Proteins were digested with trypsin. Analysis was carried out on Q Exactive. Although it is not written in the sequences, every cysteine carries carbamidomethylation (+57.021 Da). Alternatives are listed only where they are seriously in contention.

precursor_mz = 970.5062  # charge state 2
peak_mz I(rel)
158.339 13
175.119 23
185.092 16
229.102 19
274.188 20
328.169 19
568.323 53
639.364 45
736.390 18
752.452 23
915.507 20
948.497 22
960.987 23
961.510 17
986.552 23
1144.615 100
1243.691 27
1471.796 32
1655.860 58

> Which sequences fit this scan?
NAVPSPMVGTAYLAPAPGAR [near certain]

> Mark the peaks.
y1 at 175.12, y6 at 568.32, y7 at 639.36, y8 at 752.45, y9 at 915.51, y10 at 986.55, y12 at 1144.62, y13 at 1243.69, y15 at 1471.80, y15++ at 736.39, y17 at 1655.86, precursor-H2O++ at 961.51, int. PS at 185.09, int. PM at 229.10, int. PMV at 328.17

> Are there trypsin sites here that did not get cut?
Missed sites: 0.

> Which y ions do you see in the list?
y1, y6, y7, y8, y9, y10, y12, y13, y15 and y17.

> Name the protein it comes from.
Biotin carboxyl carrier protein of acetyl-CoA carboxylase (accB, Q57DK2), residues 81 to 100.

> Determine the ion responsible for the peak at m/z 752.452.
Ion: y8. m/z: 752.452. Corresponds to the last 8 residues (LAPAPGAR), charge 1+.